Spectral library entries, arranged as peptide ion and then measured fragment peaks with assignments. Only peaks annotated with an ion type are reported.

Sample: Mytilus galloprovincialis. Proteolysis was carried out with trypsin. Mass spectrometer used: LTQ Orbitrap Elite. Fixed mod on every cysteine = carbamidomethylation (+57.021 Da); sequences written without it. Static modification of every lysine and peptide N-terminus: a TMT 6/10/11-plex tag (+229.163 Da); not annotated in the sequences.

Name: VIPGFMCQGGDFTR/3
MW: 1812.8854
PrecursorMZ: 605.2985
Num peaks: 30
101.069 55 Imm-Q
104.052 271 Imm-M
120.080 777 Imm-F
133.042 240 Imm-C(cam)
155.081 46 int(PG)
158.091 51 y1-NH3
175.118 204 y1
230.076 47 int(GGD)
230.168 211 tag ion
258.154 82 y2-H2O
259.139 123 y2-NH3
276.165 39 y2
289.094 79 int(CQ)
292.078 40 int(MC)
301.241 261 a1
302.148 47 int(PGF)
329.236 770 b1
406.205 44 y3-NH3
414.325 122 a2
423.232 316 y3
442.319 999 b2
568.399 63 a4
596.392 930 b4
652.299 480 y6
715.465 491 a5
743.459 532 b5
763.331 208 y7-NH3
780.356 173 y7
874.497 68 b6
940.386 242 y8
P(correct): 0.99